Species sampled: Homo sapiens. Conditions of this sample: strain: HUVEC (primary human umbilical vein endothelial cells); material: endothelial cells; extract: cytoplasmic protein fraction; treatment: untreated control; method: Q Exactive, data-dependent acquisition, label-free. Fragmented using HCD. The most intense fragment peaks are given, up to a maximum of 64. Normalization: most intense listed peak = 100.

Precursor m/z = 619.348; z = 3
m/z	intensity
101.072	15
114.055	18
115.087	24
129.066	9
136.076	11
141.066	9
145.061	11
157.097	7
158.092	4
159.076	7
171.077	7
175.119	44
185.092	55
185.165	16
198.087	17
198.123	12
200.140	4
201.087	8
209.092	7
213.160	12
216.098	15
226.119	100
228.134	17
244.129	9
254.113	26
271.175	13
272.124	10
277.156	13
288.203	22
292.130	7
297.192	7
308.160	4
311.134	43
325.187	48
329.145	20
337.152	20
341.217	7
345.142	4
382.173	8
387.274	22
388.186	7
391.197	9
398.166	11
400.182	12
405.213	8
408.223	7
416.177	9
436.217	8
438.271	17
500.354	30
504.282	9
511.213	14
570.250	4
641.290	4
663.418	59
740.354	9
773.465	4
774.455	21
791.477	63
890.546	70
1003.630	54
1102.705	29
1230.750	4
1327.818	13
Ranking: {"(+42.01)-AASGAEPQVLVQYLVLR": "99%"}
Molecular formula: C84H138N22O25; Intensity explained: 89%; Species: Homo sapiens; Neutral mass: 1855.022 Da; Order not shown by the fragments: none
Labelled peaks:
int(PQ) 226.119
y7 890.546
y6 791.477
y5 663.418
b2 185.092
y8 1003.630
int(PQV) 325.187
y1 175.119
b4-H2O 311.134
y4 500.354
y9 1102.705
b3-H2O 254.113
y3 387.274
y2 288.203
y6-NH3 774.455
b4 329.145
b1 114.055
int(ASG-H2O) 198.087
int(PQVL) 438.271
int(QV) 228.134
int(VL-CO) 185.165
imm. Q 101.072
int(ASG) 216.098
b6-H2O 511.213
y11 1327.818
y2-NH3 271.175
int(YL) 277.156
b5 400.182
int(PQ-CO) 198.123
int(VL) 213.160
imm. Y 136.076
int(SG) 145.061
b3 272.124
int(AS-H2O) 141.066
a3 244.129
int(VQY) 391.197
int(LVQY) 504.282
int(GA) 129.066
b5-H2O 382.173
int(AE) 201.087
int(QYL) 405.213
int(QY) 292.130
int(AS) 159.076
a2 157.097
int(QVL) 341.217
y1-NH3 158.092
y10 1230.750
int(SGAE) 345.142
int(QV-CO) 200.140